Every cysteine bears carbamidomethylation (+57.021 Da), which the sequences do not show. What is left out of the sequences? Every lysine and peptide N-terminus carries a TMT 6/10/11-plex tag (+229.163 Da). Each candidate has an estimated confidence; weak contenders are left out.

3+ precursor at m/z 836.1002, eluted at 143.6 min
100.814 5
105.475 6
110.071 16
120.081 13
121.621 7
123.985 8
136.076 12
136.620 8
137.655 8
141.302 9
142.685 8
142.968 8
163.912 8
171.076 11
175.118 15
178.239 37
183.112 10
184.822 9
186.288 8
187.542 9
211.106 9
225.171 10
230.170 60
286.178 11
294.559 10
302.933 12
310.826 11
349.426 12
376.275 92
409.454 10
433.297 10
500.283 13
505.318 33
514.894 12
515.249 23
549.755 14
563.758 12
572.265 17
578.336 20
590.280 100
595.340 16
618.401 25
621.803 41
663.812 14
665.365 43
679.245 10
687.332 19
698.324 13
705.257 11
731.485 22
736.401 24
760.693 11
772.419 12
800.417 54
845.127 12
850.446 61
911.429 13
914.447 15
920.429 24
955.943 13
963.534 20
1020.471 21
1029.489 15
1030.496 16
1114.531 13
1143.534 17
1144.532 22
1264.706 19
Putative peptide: NMDPLNDNVTSLLNASSDK
Reliability: almost certain, 99%
PTMs: only the fixed ones
Mass error: +0.0 ppm
From protein: Myosin heavy chain 11 (MYH11, A0ABI7XLU1)
Position in protein: 602-620
Peak assignments: 376.28 (y_1) | 578.34 (y_3) | 665.37 (y_4) | 736.40 (y_5) | 850.45 (y_6) | 963.53 (y_7) | 1264.71 (y_10) | 590.28 (b_3) | 687.33 (b_4) | 800.42 (b_5) | 914.45 (b_6) | 1029.49 (b_7) | 1143.53 (b_8) | 572.27 (b_3-H2O) | 772.42 (a_5) | 230.17 (whole tag) | 1030.50 (b_7 isotope) | 1144.53 (b_8 isotope)

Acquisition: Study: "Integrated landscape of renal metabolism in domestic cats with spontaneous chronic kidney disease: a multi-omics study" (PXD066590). Sample from Felis catus. Sample conditions: material: kidney cortex. The protease here was trypsin. Data acquired on Orbitrap Fusion Lumos.